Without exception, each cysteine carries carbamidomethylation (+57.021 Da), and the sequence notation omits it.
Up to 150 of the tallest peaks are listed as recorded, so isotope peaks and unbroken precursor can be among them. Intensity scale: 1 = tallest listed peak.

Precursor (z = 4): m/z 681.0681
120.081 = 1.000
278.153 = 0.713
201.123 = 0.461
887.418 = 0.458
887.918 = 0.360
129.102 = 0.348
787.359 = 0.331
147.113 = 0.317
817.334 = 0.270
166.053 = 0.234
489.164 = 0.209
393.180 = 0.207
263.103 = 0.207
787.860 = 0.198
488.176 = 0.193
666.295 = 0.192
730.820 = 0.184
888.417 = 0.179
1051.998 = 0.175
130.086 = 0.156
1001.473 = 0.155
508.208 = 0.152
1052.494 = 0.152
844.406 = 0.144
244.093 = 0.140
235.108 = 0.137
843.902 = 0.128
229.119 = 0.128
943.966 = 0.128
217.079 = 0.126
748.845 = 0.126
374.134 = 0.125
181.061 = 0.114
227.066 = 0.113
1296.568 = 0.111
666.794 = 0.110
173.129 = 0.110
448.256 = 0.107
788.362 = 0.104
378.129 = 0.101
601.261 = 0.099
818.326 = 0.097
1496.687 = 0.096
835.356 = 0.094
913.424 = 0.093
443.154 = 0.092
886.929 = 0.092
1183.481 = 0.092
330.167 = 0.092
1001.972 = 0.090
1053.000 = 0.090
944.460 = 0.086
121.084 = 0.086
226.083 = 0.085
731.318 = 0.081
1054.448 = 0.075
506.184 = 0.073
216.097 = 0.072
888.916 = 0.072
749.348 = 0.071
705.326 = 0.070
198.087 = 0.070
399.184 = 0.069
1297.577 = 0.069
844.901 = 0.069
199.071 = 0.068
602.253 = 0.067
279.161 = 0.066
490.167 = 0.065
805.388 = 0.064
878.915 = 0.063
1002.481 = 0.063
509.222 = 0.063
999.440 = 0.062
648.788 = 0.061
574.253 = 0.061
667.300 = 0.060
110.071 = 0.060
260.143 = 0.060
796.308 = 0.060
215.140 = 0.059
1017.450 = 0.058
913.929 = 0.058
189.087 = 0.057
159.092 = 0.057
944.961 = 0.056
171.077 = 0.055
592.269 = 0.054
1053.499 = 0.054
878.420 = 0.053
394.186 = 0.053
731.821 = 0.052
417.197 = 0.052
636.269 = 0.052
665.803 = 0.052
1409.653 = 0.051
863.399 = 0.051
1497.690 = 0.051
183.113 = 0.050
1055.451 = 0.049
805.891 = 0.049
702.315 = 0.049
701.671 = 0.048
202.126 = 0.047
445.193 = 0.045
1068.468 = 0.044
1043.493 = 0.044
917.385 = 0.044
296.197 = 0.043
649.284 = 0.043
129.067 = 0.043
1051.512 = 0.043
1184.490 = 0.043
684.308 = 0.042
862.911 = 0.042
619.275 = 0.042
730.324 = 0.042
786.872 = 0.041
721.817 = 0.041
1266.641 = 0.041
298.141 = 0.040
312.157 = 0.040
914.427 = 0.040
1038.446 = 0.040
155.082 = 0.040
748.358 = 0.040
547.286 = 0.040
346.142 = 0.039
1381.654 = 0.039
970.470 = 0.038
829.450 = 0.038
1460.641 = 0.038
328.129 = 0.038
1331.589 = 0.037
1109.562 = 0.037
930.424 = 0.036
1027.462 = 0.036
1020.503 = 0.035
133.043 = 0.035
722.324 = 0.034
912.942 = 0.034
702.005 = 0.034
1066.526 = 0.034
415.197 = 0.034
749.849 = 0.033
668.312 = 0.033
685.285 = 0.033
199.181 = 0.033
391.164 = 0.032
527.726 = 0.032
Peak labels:
y1 +K 147.113
y2 +M 278.153
y3 +D 393.180
y4 +N[+0.9840] 508.208
y6 +GA 636.269
y7 +C 796.308
y11 1331.589
y11++ 666.295
y12 +E 1460.641
y12++ 730.820
y13++ +L 787.359
y14++ +L 843.902
y15++ +S 887.418
y16++ +I 943.966
y17++ +D 1001.473
y18++ +T 1051.998
y18+++ 701.671
b2 +QD 244.093
b3 +F 391.164
b4 +N[+0.9840] 506.184
b5 +I 619.275
b7 +TD 835.356
b17++ 1043.493
y1-H2O 129.102
y1-NH3 130.086
y2-H2O 260.143
y12-H2O++ 721.817
y15-H2O++ 878.420
y15-NH3++ 878.915
b2-H2O 226.083
b2-NH3 227.066
b3-NH3 374.134
b4-H2O 488.176
b4-NH3 489.164
b5-H2O 601.261
b5-NH3 602.253
b6-H2O 702.315
b7-H2O 817.334
b7-NH3 818.326
b8-H2O 930.424
b9-H2O 1017.450
a2 216.097
int. GA 129.067
int. IS-CO 173.129
int. IS-H2O 183.113
int. IS 201.123
int. IT 215.140
int. N[+0.9840]I 229.119
int. DF-CO 235.108
int. DF 263.103
int. N[+0.9840]IT-H2O 312.157
int. N[+0.9840]IT 330.167
int. DFN[+0.9840] 378.129
int. TDIS 417.197
int. N[+0.9840]ITD 445.193
Imm-H 110.071
Imm-F 120.081
Imm-C(cam) 133.043
Imm-F M+1 121.084
int. IS M+1 202.126
y3 M+1 394.186
b4-NH3 M+1 490.167
y11++ M+1 666.794
y11++ M+2 667.300
y18+++ M+1 702.005
y12-H2O++ M+1 722.324
y12++ M+1 731.318
y12++ M+2 731.821
y13++ M+1 787.860
y13++ M+2 788.362
y14++ M+1 844.406
y14++ M+2 844.901
y15++ M+1 887.918
y15++ M+2 888.417
y15++ M+3 888.916
y16++ M+1 944.460
y16++ M+2 944.961
y17++ M+1 1001.972
y17++ M+2 1002.481
y18++ M+1 1052.494
y18++ M+2 1053.000
y18++ M+3 1053.499
Proposed peptide: QDFN[+0.9840]ITDISLLEHRLECGAN[+0.9840]DMK (98%)
Elemental formula: C114H181N31O42S2
Calculated mass: 2720.2422 Da
Error: +0.4 ppm
Share of listed intensity explained: 73%
Backbone bonds with an ion: 17 of 22
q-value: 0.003
Source protein: Uromodulin (UMOD, P07911)
Protein positions: 319-341
Taxon: Homo sapiens
Observed mass: 2720.243 Da
Order taken from the database: Q1-D2, H13-E16, G18-A19

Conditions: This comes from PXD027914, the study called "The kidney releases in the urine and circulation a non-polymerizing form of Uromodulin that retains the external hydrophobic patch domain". The specimen is from Homo sapiens. Sample details: material: urine; method: Orbitrap Exploris 480, FAIMS 3 compensation voltages, 180 min gradient. Digested with trypsin. Fragmented using HCD.